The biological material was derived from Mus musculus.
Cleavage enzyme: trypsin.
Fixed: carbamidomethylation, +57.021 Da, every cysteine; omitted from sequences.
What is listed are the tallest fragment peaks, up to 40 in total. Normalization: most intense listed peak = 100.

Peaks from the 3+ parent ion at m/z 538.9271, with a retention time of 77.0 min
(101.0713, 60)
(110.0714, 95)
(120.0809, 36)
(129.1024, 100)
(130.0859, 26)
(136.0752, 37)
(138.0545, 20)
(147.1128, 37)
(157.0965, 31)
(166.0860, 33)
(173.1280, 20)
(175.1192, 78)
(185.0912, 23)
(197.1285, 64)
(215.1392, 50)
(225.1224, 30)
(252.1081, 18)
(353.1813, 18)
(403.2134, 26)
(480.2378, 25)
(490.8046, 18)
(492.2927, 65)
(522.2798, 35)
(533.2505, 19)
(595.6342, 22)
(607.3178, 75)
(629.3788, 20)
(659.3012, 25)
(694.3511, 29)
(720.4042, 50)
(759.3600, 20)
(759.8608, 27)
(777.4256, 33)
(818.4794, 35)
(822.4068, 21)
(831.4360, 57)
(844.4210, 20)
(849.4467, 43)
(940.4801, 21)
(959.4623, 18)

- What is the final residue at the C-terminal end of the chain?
  R (arginine).

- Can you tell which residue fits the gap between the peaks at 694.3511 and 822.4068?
  Gap: 128.0557 | Match: glutamine (Q) | Residue mass: 128.0586

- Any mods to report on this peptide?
  The answer is no.

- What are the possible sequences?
  PSLGWDHQVEQYR
Assignment confidence: near certain, 99%

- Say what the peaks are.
  101.0713 is Imm-Q | 110.0714 is Imm-H | 136.0752 is Imm-Y | 157.0965 is a2+ | 175.1192 is y1+ | 185.0912 is b2+ | 480.2378 is y7++ | 533.2505 is precursor-NH3+++ | 659.3012 is y10++ | 694.3511 is y5+ | 759.3600 is y12++ | 759.8608 is y12++ M+1 | 822.4068 is y6+ | 959.4623 is y7+

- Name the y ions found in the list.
  y1, y5, y6, y7, y10 and y12.

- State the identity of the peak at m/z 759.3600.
  That peak, m/z 759.3600, is y12++: the last 12 residues (SLGWDHQVEQYR), charge 2+.

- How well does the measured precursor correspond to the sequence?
  By calculation the m/z is 538.9268, which means an error of +0.5 ppm.

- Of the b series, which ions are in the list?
  b2.